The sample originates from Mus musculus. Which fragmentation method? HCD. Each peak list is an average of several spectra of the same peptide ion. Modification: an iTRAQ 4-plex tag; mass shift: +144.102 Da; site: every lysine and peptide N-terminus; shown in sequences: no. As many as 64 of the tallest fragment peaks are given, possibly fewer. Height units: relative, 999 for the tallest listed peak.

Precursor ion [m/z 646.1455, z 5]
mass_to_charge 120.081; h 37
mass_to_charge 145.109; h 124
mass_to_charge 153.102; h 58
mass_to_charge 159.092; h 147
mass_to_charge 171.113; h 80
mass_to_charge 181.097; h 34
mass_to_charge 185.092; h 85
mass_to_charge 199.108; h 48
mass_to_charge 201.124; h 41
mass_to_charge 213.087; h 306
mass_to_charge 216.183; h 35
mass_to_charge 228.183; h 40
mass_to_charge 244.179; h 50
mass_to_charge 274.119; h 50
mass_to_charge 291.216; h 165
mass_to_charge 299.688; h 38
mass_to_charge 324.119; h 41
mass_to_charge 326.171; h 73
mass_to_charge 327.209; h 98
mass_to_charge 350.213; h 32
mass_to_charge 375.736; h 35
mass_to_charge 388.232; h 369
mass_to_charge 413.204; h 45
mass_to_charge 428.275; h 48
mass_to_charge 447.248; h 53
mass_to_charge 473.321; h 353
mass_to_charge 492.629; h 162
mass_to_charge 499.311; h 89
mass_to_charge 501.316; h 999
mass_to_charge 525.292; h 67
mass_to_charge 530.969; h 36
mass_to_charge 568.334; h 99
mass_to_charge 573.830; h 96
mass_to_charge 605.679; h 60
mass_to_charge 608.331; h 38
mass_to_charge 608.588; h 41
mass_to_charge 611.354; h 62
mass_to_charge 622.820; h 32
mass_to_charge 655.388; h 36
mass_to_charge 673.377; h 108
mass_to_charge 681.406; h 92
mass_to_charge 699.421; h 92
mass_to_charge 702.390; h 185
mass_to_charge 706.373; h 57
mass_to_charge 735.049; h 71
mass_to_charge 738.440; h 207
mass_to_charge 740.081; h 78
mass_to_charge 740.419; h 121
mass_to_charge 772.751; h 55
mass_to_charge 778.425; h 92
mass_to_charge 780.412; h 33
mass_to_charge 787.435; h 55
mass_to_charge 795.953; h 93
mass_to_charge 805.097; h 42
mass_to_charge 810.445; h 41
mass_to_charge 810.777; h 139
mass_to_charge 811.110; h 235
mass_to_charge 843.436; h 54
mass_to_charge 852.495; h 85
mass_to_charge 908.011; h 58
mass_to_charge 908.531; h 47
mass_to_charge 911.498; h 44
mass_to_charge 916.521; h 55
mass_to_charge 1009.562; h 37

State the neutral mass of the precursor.
Computed: 3225.691 Da. Method: (m/z − 1.00728) × 5.

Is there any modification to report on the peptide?
Yes, it has phosphorylation on S22.

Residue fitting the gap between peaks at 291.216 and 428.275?
The gap is 137.059, which matches histidine (H), residue mass 137.059.

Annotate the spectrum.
{"501.316": "b4", "388.232": "b3", "473.321": "a4", "213.087": "internal PD", "738.440": "y11-H3PO4++", "291.216": "y1", "159.092": "Imm-W", "145.109": "cleaved tag", "568.334": "y4-H3PO4", "573.830": "y9-H3PO4++", "795.953": "y12-H3PO4++", "699.421": "b6", "778.425": "y11-H2O++", "681.406": "b6-H2O", "499.311": "y3", "852.495": "y13-H3PO4++", "185.092": "internal PD-CO", "171.113": "internal GL", "326.171": "internal PDL", "735.049": "y16+++", "525.292": "y11+++", "772.751": "y17+++", "916.521": "y14-H3PO4++", "787.435": "y11++", "843.436": "y19+++", "244.179": "b1", "274.119": "internal SW", "199.108": "internal PT", "428.275": "y2", "413.204": "internal PDLS", "911.498": "b8", "201.124": "internal LS", "1009.562": "y15-H3PO4++", "216.183": "a1", "181.097": "internal PT-H2O", "780.412": "y6-H3PO4", "622.820": "y9++"}

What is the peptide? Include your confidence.
VSGLPTPDLSWQLDGKPIRPDS[+79.9663]AHK, firm

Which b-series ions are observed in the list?
b1, b3, b4, b6 and b8.

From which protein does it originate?
Palladin (Palld, Q9ET54), residues 1183 to 1207.

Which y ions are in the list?
y1, y2, y3, y9, y11, y16, y17 and y19.